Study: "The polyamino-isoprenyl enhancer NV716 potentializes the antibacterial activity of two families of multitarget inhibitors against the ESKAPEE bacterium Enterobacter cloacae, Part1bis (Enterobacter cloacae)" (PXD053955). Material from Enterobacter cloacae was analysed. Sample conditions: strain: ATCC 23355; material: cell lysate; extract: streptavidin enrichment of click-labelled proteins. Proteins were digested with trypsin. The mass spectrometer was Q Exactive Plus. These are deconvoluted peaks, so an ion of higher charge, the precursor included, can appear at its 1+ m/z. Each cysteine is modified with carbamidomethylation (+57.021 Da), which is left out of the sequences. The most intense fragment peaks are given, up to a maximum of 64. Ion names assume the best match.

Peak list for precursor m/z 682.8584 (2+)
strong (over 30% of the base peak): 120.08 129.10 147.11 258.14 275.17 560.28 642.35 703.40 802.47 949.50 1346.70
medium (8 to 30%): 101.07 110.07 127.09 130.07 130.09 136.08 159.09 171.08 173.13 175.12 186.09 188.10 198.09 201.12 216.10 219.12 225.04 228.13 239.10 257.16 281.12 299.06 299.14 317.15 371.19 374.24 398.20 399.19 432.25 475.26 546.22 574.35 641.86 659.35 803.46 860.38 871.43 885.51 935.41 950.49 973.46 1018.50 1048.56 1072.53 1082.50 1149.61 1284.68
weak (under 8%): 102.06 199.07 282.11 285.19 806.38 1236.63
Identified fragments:
ion	m/z
y8	949.50
y6	703.40
y1-18	129.10
y2	275.17
y7	802.47
y1	147.11
y2-17	258.14
a1	101.07
y8-64	885.51
y5	574.35
b4-17	399.19
b2	216.10
int. TV-28	173.13
y3	374.24
b5-17	546.22
b10-18	1072.53
b3-18	299.14
b2-18	198.09
y2-18	257.16
y1-17	130.09
y10	1149.61
b9-18	973.46
b3	317.15
int. TV	201.12
y9	1048.56
a2	188.10
b4-18	398.20
b8-18	860.38
y8(2+)	475.26
int. VQ	228.13
b2-17	199.07
immonium E	102.06
Call: QSTVM(ox)VESLVQK
Confidence in the match: 0.99
PTMs: oxidation on M5; Molecular formula: C57H101N15O21S; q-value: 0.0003; Order not fixed by the main ion series: Q1-S2, S8-L9